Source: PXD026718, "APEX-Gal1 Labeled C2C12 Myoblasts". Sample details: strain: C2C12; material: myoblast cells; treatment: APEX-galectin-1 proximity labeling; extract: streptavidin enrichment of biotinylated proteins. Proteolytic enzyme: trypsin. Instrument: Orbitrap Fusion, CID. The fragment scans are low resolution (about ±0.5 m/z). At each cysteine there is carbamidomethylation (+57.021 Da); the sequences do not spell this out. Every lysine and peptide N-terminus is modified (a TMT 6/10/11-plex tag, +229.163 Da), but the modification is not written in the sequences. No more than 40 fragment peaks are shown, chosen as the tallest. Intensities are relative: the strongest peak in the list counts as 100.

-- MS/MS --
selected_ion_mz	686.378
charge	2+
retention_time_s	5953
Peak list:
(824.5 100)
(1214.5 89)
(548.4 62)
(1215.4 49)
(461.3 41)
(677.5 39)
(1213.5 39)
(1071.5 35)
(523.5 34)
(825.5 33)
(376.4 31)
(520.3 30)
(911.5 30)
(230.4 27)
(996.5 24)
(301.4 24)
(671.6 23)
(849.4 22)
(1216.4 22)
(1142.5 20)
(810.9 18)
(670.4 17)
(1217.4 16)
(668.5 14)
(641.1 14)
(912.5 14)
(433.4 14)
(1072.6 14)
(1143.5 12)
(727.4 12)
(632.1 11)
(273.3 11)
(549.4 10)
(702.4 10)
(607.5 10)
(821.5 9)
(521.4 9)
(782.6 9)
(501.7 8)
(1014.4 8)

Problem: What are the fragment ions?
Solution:
- 376.4: y1 +K
- 523.5: y2 +F
- 670.4: y3 +F
- 727.4: y4 +G
- 824.5: y5 +P
- 911.5: y6 +S
- 1071.5: y7 +C
- 301.4: b1 +A
- 461.3: b2 +C
- 548.4: b3 +S
- 702.4: b5 +PG
- 849.4: b6 +F
- 996.5: b7 +F
- 273.3: a1
- 433.4: a2
- 520.3: a3
- 821.5: a6
- 677.5: p-H2O^2+
- 549.4: b3 13C
- 825.5: y5 13C
- 912.5: y6 13C
- 1072.6: y7 13C

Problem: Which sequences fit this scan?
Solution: ACSPGFFK (99%)

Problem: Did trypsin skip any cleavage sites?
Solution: Missed cleavages: none.

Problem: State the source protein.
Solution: Ephrin type-A receptor 2 (Epha2, Q03145), residues 276 to 283.

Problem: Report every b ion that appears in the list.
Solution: b1, b2, b3, b5, b6 and b7.